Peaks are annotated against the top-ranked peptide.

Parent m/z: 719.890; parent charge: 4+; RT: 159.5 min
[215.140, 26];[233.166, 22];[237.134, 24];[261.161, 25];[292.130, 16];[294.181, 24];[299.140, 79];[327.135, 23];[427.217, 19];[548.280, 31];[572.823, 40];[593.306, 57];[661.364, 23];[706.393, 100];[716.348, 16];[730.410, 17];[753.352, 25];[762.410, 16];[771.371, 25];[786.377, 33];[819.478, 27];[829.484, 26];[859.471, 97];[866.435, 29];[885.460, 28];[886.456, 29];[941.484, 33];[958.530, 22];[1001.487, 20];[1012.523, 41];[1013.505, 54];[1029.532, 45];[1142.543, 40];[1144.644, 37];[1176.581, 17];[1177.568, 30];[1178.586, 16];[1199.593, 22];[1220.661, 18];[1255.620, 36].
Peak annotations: [(548.280, "y5"), (661.364, "y6"), (762.410, "y7"), (859.471, "y8"), (958.530, "y9"), (1220.661, "y11"), (1029.532, "y19²⁺"), (237.134, "b2"), (593.306, "b5"), (706.393, "b6"), (819.478, "b7")]
Peptide: HVVEQLLPTSAWGTHYVVPTLASQSR 90%
Formula: C130H202N36O38; Calculated monoisotopic mass: 2875.4981 Da; Share of listed intensity explained: 35%; Bonds covered: 10 of 25; Neutral mass: 2875.531 Da; Residues whose order the peaks leave open: H1-V2, V3-Q5, P8-H15, Y16-V17, A22-R26

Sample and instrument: Source organism: Homo sapiens. Experimental condition: material: colon mucosa biopsy (sigmoid); clinical group: healthy control; method: nanoLC C18, Q Exactive Plus, positive DDA, label-free. The data were collected using HCD fragmentation.